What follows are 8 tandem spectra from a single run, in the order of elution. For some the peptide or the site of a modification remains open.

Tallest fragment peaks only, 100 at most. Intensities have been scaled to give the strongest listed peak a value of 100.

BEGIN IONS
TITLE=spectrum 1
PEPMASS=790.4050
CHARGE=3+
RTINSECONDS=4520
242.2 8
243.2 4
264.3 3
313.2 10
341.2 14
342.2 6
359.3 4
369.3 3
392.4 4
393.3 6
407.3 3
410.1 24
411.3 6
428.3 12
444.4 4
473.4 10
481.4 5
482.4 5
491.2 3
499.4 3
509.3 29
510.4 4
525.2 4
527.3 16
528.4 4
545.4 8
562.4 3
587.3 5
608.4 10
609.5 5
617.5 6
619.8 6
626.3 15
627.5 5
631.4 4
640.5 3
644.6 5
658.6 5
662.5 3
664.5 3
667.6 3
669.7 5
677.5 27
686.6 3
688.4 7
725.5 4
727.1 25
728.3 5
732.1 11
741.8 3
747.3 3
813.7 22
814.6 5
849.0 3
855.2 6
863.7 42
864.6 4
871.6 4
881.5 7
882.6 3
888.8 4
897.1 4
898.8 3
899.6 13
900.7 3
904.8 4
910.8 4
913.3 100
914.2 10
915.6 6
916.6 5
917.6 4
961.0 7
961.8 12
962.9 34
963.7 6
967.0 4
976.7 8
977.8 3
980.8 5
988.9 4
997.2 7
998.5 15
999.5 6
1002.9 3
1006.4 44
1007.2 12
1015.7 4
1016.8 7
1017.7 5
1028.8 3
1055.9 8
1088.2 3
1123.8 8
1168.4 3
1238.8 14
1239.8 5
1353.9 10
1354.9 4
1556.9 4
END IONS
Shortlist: {"TGTVSVVC[Carbamidomethyl]LVN[Deamidated]DFYPKDINVK": 0.98}
Mods: carbamidomethylation on C8 and deamidation on N11
Calculated mass: 2368.1984 Da
Measured neutral mass: 2368.193 Da
Order taken from the database: T1-T3, C8-L9, P15-D17, I18-K21
Fragment ions: 473.4 -> y4, 813.7 -> y7, 976.7 -> y8, 1123.8 -> y9, 1238.8 -> y10, 1353.9 -> y11, 677.5 -> y11++, 727.1 -> y12++, 863.7 -> y14++, 913.3 -> y15++, 962.9 -> y16++, 1006.4 -> y17++, 1055.9 -> y18++, 359.3 -> b4, 545.4 -> b6, 644.6 -> b7, 1016.8 -> b10, 1556.9 -> b14, 428.3 -> b5-H2O, 527.3 -> b6-H2O, 899.6 -> b9-H2O, 528.4 -> b6-H2O iso1, 814.6 -> y7 iso1, 900.7 -> b9-H2O iso1, 977.8 -> y8 iso1, 1017.7 -> b10 iso1, 1239.8 -> y10 iso1, 1354.9 -> y11 iso1

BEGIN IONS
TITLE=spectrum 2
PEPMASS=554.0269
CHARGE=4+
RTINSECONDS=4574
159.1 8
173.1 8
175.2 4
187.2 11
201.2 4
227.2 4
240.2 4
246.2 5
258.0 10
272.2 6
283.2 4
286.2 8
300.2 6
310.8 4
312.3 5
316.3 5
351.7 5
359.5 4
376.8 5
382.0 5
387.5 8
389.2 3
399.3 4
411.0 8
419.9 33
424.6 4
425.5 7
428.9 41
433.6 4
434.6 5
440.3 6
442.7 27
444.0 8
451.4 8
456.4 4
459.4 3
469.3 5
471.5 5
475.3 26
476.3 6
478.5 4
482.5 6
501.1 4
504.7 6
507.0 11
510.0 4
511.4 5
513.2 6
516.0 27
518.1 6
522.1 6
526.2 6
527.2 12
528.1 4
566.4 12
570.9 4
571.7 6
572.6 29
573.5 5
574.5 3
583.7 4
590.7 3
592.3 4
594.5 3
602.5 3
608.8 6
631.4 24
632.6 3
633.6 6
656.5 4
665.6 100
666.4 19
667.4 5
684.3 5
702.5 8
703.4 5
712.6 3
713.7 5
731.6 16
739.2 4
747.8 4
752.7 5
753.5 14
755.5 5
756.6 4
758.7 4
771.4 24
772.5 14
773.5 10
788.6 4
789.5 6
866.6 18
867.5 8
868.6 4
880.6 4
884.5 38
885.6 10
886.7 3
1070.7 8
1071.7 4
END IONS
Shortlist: {"N[Deamidated]GIFHNSIWLEQAAGVYHR": 0.95}
Mods: deamidation on N1
Calculated mass: 2212.0814 Da
Measured neutral mass: 2212.078 Da
Order taken from the database: N1-G2, F4-N6, E11-A13, G15-V16
Fragment ions: 175.2 -> y1, 312.3 -> y2, 475.3 -> y3, 631.4 -> y5, 702.5 -> y6, 516.0 -> y9++, 572.6 -> y10++, 665.6 -> y11++, 444.0 -> y11+++, 173.1 -> b2, 286.2 -> b3, 684.3 -> b6, 771.4 -> b7, 884.5 -> b8, 442.7 -> b8++, 1070.7 -> b9, 592.3 -> b10++, 755.5 -> y7-H2O, 507.0 -> y9-H2O++, 159.1 -> imm W, 476.3 -> y3 iso1, 632.6 -> y5 iso1, 703.4 -> y6 iso1, 772.5 -> b7 iso1, 885.6 -> b8 iso1, 1071.7 -> b9 iso1

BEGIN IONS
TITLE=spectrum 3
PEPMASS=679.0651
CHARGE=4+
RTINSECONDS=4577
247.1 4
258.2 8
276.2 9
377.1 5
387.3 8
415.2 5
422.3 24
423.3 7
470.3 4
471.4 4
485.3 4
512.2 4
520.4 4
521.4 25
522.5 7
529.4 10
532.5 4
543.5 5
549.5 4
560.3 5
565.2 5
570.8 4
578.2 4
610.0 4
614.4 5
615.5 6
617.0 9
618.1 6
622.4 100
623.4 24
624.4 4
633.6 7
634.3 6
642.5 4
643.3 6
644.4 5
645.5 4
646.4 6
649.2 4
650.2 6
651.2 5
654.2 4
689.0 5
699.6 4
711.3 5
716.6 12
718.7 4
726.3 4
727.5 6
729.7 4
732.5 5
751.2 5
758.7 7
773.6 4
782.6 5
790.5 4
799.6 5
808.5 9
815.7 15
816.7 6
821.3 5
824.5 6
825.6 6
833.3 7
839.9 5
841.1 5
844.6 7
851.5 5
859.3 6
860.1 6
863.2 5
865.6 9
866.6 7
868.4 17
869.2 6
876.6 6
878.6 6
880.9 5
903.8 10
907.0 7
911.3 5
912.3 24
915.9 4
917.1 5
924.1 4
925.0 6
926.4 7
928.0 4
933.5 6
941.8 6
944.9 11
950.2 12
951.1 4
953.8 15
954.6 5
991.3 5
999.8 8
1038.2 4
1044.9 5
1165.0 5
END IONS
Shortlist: {"AKQQFLVYC[Carbamidomethyl]EIDGSGNGWTVFQK + a calcium ion in place of two protons (+37.947 Da) (site open)": 0.40}
Measured neutral mass: 2712.231 Da
Fragment ions: 422.3 -> y3, 521.4 -> y4, 622.4 -> y5, 808.5 -> y6, 865.6 -> y7, 950.2 -> y16++, 999.8 -> y17++, 716.6 -> b6, 815.7 -> b7, 953.8 -> b17++, 790.5 -> y6-H2O, 423.3 -> y3 iso1, 522.5 -> y4 iso1, 623.4 -> y5 iso1, 816.7 -> b7 iso1

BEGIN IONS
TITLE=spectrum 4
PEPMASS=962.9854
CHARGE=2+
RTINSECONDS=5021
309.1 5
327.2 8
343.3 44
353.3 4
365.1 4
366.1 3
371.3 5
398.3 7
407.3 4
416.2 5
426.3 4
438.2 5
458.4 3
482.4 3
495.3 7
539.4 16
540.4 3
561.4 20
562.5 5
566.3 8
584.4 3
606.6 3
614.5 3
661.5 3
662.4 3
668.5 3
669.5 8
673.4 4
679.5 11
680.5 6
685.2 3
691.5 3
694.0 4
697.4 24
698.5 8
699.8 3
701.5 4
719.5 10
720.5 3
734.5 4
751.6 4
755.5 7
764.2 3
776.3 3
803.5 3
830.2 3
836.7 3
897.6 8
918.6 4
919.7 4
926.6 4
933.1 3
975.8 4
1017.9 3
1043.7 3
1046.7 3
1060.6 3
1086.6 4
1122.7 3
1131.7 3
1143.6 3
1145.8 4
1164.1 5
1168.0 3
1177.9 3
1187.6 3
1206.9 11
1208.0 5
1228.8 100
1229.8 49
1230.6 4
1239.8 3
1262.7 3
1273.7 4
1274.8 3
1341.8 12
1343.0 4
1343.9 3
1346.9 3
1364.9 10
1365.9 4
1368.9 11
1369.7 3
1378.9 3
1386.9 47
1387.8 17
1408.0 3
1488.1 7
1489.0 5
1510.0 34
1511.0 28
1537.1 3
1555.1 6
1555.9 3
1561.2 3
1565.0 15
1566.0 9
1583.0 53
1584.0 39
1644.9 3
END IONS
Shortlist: {"ESQAPALPAQEEIPVPLGG and a sodium ion in place of a proton (+21.982 Da), position not fixed by the fragments": 0.90}
Measured neutral mass: 1923.956 Da
Fragment ions: 343.3 -> y4, 539.4 -> y6, 803.5 -> y8, 1060.6 -> y10, 1131.7 -> y11, 1228.8 -> y12, 1341.8 -> y13, 1510.0 -> y15, 584.4 -> b6, 697.4 -> b7, 1122.7 -> b11, 1273.7 -> b12, 1386.9 -> b13, 1583.0 -> b15, 1043.7 -> y10-NH3, 327.2 -> b3-H2O, 398.3 -> b4-H2O, 495.3 -> b5-H2O, 566.3 -> b6-H2O, 679.5 -> b7-H2O, 1368.9 -> b13-H2O, 1565.0 -> b15-H2O, 669.5 -> a7, 540.4 -> y6 iso1, 698.5 -> b7 iso1, 1229.8 -> y12 iso1, 1274.8 -> b12 iso1, 1343.0 -> y13 iso1, 1387.8 -> b13 iso1, 1511.0 -> y15 iso1, 1566.0 -> b15-H2O iso1, 1584.0 -> b15 iso1

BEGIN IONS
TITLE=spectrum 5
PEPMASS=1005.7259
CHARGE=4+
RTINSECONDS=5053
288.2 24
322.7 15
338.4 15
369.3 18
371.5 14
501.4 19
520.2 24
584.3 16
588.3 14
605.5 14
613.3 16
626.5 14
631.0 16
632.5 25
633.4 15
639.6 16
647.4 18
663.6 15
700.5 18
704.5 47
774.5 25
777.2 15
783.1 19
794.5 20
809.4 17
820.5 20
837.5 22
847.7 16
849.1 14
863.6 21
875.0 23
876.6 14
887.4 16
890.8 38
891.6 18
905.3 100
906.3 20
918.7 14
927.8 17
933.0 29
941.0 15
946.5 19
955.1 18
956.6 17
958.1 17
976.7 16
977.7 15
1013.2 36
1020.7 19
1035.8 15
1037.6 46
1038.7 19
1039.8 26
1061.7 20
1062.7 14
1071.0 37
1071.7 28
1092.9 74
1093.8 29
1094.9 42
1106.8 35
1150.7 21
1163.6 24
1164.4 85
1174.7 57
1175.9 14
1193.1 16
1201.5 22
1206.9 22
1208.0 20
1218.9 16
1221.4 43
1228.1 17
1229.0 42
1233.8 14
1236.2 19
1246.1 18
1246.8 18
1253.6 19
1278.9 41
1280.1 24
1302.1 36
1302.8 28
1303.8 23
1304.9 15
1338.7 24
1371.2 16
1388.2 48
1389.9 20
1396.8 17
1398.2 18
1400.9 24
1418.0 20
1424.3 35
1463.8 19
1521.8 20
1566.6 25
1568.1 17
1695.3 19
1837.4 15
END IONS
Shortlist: {"KDLYLASVFHATAFEWDTDGN[Deamidated]PFDQDIYGREELR": 0.75, "KDLYLASVFHATAFEWDTDGNPFDQ[Deamidated]DIYGREELR": 0.05, "KDLYLASVFHATAFEWDTDGNPFDQDIYGREELR selected as M+1": 0.05}
The 1 Da shift has two readings: isotope or deamidation.
Measured neutral mass: 4018.874 Da
Fragment ions for the leading candidate: 288.2 -> y2, 1150.7 -> y9, 1278.9 -> y10, 1013.2 -> y17++, 1071.0 -> y18++, 1164.4 -> y19++, 1302.1 -> y21++, 1388.2 -> y23++, 704.5 -> b6, 1037.6 -> b9, 1174.7 -> b10, 783.1 -> b14++, 847.7 -> b15++, 774.5 -> b7-NH3, 605.5 -> a5, 1389.9 -> a13, 1038.7 -> b9 iso1

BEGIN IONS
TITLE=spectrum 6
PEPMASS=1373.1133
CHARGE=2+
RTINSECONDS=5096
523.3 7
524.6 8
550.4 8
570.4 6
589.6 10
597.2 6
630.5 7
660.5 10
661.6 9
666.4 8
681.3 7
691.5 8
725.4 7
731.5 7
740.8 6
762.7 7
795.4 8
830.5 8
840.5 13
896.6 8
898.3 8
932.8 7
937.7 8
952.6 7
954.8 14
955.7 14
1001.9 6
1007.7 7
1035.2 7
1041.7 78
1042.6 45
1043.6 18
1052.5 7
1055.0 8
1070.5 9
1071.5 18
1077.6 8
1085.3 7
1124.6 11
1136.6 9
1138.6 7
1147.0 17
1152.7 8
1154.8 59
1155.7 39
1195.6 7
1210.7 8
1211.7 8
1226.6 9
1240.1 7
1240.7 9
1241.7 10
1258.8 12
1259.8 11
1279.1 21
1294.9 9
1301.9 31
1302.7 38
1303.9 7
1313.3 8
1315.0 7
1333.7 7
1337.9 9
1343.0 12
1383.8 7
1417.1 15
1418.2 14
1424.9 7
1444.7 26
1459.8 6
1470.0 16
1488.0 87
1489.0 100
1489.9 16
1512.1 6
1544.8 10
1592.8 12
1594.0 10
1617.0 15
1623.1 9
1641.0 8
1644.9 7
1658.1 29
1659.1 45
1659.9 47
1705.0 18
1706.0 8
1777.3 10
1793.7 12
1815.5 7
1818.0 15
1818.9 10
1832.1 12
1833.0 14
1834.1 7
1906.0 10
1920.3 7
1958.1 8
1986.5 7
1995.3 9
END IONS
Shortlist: {"FGSYC[Carbamidomethyl]PTTC[Propionamide]GIADFLSNYQTSVDK": 0.40}
Measured neutral mass: 2744.212 Da
Fragment ions: 840.5 -> y7, 954.8 -> y8, 1041.7 -> y9, 1154.8 -> y10, 1301.9 -> y11, 1417.1 -> y12, 1488.0 -> y13, 1658.1 -> y15, 1832.1 -> y16, 1258.8 -> b11, 1444.7 -> b13, 1705.0 -> b15, 1906.0 -> b17, 660.5 -> y6-NH3, 937.7 -> y8-NH3, 1470.0 -> y13-H2O, 1641.0 -> y15-NH3, 795.4 -> b7-H2O, 896.6 -> b8-H2O, 1070.5 -> b9-H2O, 1240.7 -> b11-H2O, 1042.6 -> y9 iso1, 1155.7 -> y10 iso1, 1259.8 -> b11 iso1, 1418.2 -> y12 iso1, 1489.0 -> y13 iso1, 1706.0 -> b15 iso1, 1833.0 -> y16 iso1

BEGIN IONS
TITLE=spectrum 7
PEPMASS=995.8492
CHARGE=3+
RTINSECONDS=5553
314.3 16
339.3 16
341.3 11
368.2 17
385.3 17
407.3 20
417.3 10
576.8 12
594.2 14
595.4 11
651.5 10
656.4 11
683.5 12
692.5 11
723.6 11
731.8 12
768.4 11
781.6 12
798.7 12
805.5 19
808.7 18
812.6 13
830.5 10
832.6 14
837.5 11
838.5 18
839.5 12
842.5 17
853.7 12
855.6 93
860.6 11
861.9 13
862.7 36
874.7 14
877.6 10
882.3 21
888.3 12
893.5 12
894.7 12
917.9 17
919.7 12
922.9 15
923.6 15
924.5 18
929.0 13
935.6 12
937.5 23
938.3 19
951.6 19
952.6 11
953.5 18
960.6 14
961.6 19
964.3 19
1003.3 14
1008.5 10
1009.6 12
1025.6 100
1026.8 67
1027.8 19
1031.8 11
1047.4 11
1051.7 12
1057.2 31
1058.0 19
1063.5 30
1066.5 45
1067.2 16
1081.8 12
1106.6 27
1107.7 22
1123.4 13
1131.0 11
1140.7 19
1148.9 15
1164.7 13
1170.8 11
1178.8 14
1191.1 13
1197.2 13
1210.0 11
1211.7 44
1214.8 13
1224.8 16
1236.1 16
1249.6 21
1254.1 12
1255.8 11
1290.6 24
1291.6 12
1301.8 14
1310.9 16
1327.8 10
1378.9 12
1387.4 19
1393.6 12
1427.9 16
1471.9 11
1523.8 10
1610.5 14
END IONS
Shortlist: unidentified
Measured neutral mass: 2984.526 Da

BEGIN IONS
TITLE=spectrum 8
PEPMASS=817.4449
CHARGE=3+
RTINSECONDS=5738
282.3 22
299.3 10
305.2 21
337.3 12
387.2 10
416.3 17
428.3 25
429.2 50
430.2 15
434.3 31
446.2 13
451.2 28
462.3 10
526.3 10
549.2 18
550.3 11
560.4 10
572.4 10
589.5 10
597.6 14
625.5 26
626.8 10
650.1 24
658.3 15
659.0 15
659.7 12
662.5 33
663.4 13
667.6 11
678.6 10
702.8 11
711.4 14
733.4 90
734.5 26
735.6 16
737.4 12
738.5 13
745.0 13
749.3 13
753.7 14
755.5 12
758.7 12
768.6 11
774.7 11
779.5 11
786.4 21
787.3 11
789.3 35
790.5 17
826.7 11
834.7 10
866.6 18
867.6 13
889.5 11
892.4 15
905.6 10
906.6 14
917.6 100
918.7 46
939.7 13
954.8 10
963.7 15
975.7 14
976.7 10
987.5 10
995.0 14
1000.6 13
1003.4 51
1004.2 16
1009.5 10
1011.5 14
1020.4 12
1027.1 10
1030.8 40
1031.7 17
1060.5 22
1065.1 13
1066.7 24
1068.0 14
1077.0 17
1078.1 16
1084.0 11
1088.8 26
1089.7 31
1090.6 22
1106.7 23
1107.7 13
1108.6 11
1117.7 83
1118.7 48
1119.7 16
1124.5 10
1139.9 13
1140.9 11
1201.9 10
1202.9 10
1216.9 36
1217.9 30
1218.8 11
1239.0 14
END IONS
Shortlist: {"QGLM[Oxidation]PVLESLKVSILAAIDEASK with a sodium ion in place of a proton (+21.982 Da); the site is not settled": 0.90}
Measured neutral mass: 2449.313 Da
Fragment ions: 305.2 -> y3, 434.3 -> y4, 662.5 -> y6, 733.4 -> y7, 917.6 -> y9, 1030.8 -> y10, 1117.7 -> y11, 1216.9 -> y12, 954.8 -> y18++, 1003.4 -> y19++, 299.3 -> b3, 446.2 -> b4, 755.5 -> b7, 906.6 -> b8, 1106.7 -> b10, 667.6 -> b12++, 416.3 -> y4-H2O, 282.3 -> b3-NH3, 428.3 -> b4-H2O, 738.5 -> b7-NH3, 889.5 -> b8-NH3, 663.4 -> y6 iso1, 734.5 -> y7 iso1, 918.7 -> y9 iso1, 1031.7 -> y10 iso1, 1107.7 -> b10 iso1, 1118.7 -> y11 iso1, 1217.9 -> y12 iso1

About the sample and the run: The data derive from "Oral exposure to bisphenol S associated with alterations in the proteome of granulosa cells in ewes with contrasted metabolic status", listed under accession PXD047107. The origin of the sample is Ovis aries. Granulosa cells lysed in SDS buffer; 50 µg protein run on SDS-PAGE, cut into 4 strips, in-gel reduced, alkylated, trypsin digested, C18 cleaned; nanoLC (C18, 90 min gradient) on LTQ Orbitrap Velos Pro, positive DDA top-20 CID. Conditions of this sample: strain: Ile-de-France; material: granulosa cells from preovulatory follicles; fraction: gel band 3. Proteins were proteolysed with trypsin. The spectra were recorded on LTQ Orbitrap Velos. Low-resolution MS/MS; allow 0.5 m/z on fragment masses.